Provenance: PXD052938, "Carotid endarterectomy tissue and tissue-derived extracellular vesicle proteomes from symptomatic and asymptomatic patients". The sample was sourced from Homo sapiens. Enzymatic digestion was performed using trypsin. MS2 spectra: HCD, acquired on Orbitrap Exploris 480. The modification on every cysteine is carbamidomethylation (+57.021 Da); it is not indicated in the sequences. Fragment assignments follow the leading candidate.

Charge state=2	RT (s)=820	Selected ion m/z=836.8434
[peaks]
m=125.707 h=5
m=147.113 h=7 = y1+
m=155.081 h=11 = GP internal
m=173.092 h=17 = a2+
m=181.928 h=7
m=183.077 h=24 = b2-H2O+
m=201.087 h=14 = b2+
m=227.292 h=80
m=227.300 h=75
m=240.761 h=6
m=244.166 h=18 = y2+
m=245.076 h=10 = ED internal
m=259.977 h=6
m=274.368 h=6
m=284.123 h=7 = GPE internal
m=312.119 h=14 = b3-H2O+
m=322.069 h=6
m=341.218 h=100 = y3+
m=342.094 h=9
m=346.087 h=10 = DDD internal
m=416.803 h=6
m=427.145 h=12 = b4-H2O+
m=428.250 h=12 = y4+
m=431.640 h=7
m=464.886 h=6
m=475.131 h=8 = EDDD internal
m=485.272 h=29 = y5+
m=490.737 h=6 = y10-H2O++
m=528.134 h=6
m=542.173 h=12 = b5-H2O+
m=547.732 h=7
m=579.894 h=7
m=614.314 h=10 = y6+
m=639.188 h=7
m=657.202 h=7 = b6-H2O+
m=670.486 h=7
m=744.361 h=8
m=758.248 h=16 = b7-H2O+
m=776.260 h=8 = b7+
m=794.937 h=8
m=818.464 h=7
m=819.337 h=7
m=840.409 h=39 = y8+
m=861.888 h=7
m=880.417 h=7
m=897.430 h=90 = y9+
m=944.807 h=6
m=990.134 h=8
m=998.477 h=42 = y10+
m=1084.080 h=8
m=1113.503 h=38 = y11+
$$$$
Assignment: EAEDDDTGPEEGSPPK
Confidence: almost certain
Runners-up: none in contention
PTMs: none | Formula: C67H101N17O33 | Mass error: -1.5 ppm | Cleavages seen: 11 of 15 | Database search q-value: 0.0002 | Protein match: Trans-Golgi network integral membrane protein 2 (TGOLN2, O43493) | Protein's organism: Homo sapiens | Precursor neutral mass: 1671.672 Da | Order taken from the database: E1-A2, E3-D5, P9-E10